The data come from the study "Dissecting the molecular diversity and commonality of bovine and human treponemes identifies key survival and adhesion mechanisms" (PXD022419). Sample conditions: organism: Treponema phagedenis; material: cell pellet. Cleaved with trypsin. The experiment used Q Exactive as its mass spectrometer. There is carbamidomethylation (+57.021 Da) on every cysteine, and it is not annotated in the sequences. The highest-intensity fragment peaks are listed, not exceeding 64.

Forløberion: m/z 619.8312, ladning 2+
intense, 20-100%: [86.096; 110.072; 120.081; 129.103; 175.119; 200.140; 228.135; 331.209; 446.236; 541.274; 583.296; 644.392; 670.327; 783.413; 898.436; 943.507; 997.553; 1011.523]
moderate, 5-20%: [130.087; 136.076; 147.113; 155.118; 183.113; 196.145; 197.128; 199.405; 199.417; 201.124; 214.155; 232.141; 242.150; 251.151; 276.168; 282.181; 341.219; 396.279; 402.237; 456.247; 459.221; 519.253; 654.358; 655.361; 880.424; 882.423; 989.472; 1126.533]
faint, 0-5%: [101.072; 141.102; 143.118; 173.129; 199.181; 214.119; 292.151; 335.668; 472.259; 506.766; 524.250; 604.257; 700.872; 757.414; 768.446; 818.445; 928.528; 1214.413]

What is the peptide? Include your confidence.
NLLDISHN(deam)GVR
Confidence in the match: 99%
Other contenders: none

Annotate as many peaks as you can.
imm L/I (86.096); imm H (110.072); int. IS-CO (173.129); y1 (175.119); int. IS-H2O (183.113); a2 (200.140); int. IS (201.124); b2 (228.135); y5 2+ (292.151); y3 (331.209); y6 2+ (335.668); b3 (341.219); y4 (446.236); b4 (456.247); y5 (583.296); y6 (670.327); y7 (783.413); y8-H2O (880.424); y8 (898.436); y9 (1011.523)